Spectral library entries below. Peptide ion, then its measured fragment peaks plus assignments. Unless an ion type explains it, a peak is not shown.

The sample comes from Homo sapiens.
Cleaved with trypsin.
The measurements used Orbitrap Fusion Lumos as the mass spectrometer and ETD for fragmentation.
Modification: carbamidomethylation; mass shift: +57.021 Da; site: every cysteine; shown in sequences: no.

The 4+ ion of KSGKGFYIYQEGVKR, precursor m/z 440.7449
- 159.100:554 [z1]
- 287.195:93 [z2]
- 290.182:752 [c3]
- 386.264:173 [z3]
- 418.277:242 [c4]
- 432.228:158 [z7^2]
- 443.285:309 [z4]
- 475.298:652 [c5]
- 488.769:146 [z8^2]
- 531.293:151 [c9^2]
- 595.322:706 [c10^2]
- 622.367:387 [c6]
- 643.836:544 [z10^2]
- 659.842:140 [c11^2]
- 672.346:159 [z11^2]
- 688.352:163 [c12^2]
- 736.394:999 [z12^2]
- 737.887:322 [c13^2]
- 764.902:107 [z13^2]
- 785.433:166 [c7]
- 801.936:527 [c14^2]
- 808.419:158 [z14^2]
- 898.515:183 [c8]
- 976.533:119 [z8]
- 1140.603:122 [z9+H]
- 1189.634:148 [c10]
- 1287.667:167 [z10+H]
Confidence: probable, 90%

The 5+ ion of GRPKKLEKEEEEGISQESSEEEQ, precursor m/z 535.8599
- 260.100:706 [z2]
- 292.703:999 [c5^2]
- 349.245:525 [c6^2]
- 389.143:500 [z3]
- 413.766:421 [c7^2]
- 456.305:736 [c4]
- 518.185:746 [z4]
- 542.336:238 [c9^2]
- 576.647:360 [c15^3]
- 584.399:321 [c5]
- 605.217:439 [z5]
- 606.856:631 [c10^2]
- 619.334:221 [c16^3]
- 621.236:385 [y5]
- 671.377:856 [c11^2]
- 691.358:460 [c18^3]
- 692.250:252 [z6]
- 708.268:230 [y6]
- 720.368:426 [c19^3]
- 720.703:721 [c19^3 M+1]
- 735.898:307 [c12^2]
- 740.996:192 [z19^3]
- 763.382:430 [c20^3]
- 806.397:688 [c21^3]
- 821.291:317 [z7]
- 849.411:664 [c22^3]
- 925.880:178 [z16^2]
- 926.380:323 [z16^2 M+1]
- 949.350:281 [z8]
- 1036.382:265 [z9]
- 1046.942:407 [z18^2]
- 1047.444:675 [z18^2 M+1]
- 1052.401:197 [y9]
Confidence: confident, 99%

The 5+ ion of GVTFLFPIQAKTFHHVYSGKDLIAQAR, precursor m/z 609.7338
- 159.100:534 [z1]
- 174.123:213 [c2]
- 230.137:279 [z2]
- 246.156:108 [y2]
- 275.171:332 [c3]
- 358.196:667 [z3]
- 422.239:414 [c4]
- 429.232:397 [z4]
- 542.317:195 [z5]
- 603.323:257 [z11^2]
- 652.349:364 [z17^3]
- 655.401:437 [z6]
- 660.888:157 [c12^2]
- 676.026:166 [z18^3]
- 721.387:222 [z13^2]
- 721.889:225 [z13^2 M+1]
- 734.421:245 [c13^2]
- 770.427:999 [z7]
- 779.444:149 [c7]
- 789.914:228 [z14^2]
- 790.417:337 [z14^2 M+1]
- 797.757:284 [c21^3]
- 798.092:469 [c21^3 M+1]
- 802.950:431 [c14^2]
- 835.451:143 [c22^3]
- 871.479:261 [c15^2]
- 873.146:304 [c23^3]
- 875.478:143 [z23^3]
- 896.826:272 [c24^3]
- 913.975:117 [z16^2]
- 921.013:116 [c16^2]
- 963.190:448 [c26^3]
- 1091.623:423 [c10]
- 1196.129:155 [c21^2]
- 1196.635:256 [c21^2 M+1]
- 1219.714:229 [c11]
- 1320.767:108 [c12]
Confidence: confident, 99%

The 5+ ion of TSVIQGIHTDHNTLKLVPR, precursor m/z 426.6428
- 159.100:564 [z1]
- 305.182:912 [c3]
- 355.245:278 [z6^2]
- 392.892:486 [z10^3]
- 405.769:999 [z7^2]
- 418.265:518 [c4]
- 462.791:690 [z8^2]
- 468.304:400 [z4]
- 535.286:588 [c10^2]
- 546.325:366 [c5]
- 588.833:293 [z10^2]
- 603.346:534 [c6]
- 603.815:858 [c11^2]
- 604.316:991 [c11^2 M+1]
- 609.342:582 [z16^3]
- 658.038:370 [c18^3]
- 658.372:660 [c18^3 M+1]
- 660.835:576 [c12^2]
- 716.428:805 [c7]
- 853.484:296 [c8]
- 925.580:295 [z8+H]
- 954.538:645 [c9]
- 986.551:290 [c18^2]
Confidence: confident, 99%

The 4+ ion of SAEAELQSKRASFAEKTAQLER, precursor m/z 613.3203
- 159.100:377 [z1]
- 175.119:94 [y1]
- 288.143:282 [z2]
- 401.227:746 [z3]
- 529.286:351 [z4]
- 638.336:999 [c12^2]
- 701.370:693 [z6]
- 711.873:159 [c13^2]
- 717.390:170 [y6]
- 747.390:283 [c14^2]
- 829.466:500 [z7]
- 875.957:735 [c16^2]
- 926.482:204 [c17^2]
- 958.509:189 [z8]
- 961.999:305 [c18^2]
- 1026.030:405 [c19^2]
- 1029.543:152 [z9]
- 1082.571:282 [c20^2]
- 1083.073:445 [c20^2 M+1]
- 1147.092:464 [c21^2]
- 1147.594:822 [c21^2 M+1]
- 1176.612:910 [z10]
- 1188.630:124 [c11]
- 1275.661:121 [c12]
Confidence: confident, 99%

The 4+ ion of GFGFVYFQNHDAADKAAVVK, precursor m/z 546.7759
- 400.268:273 [z4]
- 426.213:291 [c4]
- 471.305:627 [z5]
- 486.267:335 [z10^2]
- 525.283:665 [c5]
- 599.399:497 [z6]
- 611.819:488 [z12^2]
- 675.846:352 [z13^2]
- 676.348:526 [z13^2 M+1]
- 688.346:395 [c6]
- 704.355:258 [z19^3]
- 830.913:835 [z15^2]
- 831.414:999 [z15^2 M+1]
- 835.411:438 [c7]
- 857.509:339 [z9+H]
- 928.938:376 [c17^2]
- 972.537:298 [z10+H]
- 1028.006:579 [c19^2]
- 1214.573:415 [c10]
Confidence: confident, 99%